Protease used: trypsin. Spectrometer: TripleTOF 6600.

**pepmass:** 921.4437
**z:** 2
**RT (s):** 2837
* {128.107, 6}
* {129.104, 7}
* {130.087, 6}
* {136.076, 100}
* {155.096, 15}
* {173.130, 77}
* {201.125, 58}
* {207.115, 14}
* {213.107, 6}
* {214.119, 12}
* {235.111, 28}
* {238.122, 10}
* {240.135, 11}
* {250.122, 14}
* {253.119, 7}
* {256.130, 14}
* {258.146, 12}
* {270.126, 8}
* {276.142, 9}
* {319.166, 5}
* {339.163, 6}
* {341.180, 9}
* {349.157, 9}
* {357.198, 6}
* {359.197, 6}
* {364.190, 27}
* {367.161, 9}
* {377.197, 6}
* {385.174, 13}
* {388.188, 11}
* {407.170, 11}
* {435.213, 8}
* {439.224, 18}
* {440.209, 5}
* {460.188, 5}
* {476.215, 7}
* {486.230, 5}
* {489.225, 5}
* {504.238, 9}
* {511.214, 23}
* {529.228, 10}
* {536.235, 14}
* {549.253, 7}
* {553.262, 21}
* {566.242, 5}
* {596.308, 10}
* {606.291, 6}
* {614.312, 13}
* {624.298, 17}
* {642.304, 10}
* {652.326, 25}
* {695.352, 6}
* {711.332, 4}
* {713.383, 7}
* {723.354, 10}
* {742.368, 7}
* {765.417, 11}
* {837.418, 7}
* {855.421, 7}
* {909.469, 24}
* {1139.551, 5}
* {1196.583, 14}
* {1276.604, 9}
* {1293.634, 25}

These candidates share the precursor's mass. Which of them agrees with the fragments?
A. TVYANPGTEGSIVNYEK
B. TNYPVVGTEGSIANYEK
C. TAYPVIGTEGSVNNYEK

Answer: A (TVYANPGTEGSIVNYEK).

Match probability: 99%
What each peak is:
y3 +YEK 439.224
y4 +N 553.262
y5 +V 652.326
y6 +I 765.417
y8 +GS 909.469
y10 +TE 1139.551
y11 +G 1196.583
y12 +P 1293.634
b2 +TV 201.125
b3 +Y 364.190
y1-H2O 129.104
y1-NH3 130.087
y2-H2O 258.146
y4-NH3 536.235
y12-NH3 1276.604
a2 173.130
int(YA-CO) 207.115
int(VN) 214.119
int(YA) 235.111
int(PGT) 256.130
int(PGTE) 385.174
int(PGTEGS) 529.228
imm(Y) 136.076